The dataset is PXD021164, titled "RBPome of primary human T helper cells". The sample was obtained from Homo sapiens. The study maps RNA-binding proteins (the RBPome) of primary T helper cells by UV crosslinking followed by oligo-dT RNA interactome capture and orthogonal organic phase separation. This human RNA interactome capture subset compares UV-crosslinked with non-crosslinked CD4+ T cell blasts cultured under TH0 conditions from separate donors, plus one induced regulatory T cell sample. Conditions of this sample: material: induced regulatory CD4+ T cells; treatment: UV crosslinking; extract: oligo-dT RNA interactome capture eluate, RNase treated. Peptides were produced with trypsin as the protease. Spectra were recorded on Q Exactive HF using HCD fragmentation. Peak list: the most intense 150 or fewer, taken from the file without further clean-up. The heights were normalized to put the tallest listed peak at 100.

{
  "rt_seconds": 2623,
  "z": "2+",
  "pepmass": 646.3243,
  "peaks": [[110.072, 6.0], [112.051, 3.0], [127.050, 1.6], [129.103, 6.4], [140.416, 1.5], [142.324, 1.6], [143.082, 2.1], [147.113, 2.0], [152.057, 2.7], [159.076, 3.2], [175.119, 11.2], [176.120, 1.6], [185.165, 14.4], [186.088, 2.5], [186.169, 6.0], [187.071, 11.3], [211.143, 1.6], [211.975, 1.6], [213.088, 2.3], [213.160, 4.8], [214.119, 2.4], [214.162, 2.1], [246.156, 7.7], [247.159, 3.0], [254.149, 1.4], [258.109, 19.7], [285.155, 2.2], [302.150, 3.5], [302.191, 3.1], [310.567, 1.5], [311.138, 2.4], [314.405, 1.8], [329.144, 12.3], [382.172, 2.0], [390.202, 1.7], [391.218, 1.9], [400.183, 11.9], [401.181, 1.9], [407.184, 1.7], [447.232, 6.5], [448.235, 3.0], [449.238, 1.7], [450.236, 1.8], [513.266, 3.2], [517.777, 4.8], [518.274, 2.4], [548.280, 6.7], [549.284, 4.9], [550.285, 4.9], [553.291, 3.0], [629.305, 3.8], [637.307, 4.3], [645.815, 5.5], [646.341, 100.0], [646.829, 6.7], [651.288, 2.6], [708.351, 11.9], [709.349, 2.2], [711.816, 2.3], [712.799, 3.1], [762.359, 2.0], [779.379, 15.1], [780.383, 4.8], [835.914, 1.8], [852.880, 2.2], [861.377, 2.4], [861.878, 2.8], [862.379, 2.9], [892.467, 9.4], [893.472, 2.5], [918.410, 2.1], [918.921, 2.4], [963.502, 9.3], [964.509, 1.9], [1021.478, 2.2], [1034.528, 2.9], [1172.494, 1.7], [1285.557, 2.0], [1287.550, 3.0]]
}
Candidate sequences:
* DAAAALAAM[+31.9898]NGRK: 85%
* another sequence or form: 15%
Mods: dioxidation on M9 | Precursor error: -0.8 ppm | Bond coverage: 8 of 12 | From protein: Nucleolysin TIAR (TIAL1, Q01085) | Residues: 60-72 | Measured neutral mass: 1290.634 Da
Annotation: 147.113 y1, 637.307 y5, 708.351 y6, 779.379 y7, 390.202 y7 2+, 892.467 y8, 963.502 y9, 1034.528 y10, 517.777 y10 2+, 553.291 y11 2+, 187.071 b2, 258.109 b3, 329.144 b4, 400.183 b5, 513.266 b6, 129.103 y1-H2O, 762.359 y7-NH3, 311.138 b4-H2O, 382.172 b5-H2O, 159.076 a2, 143.082 int(AA), 214.119 int(AAA), 285.155 int(AAAA), 518.274 y10 2+ isotope, 709.349 y6 isotope, 780.383 y7 isotope, 893.472 y8 isotope, 964.509 y9 isotope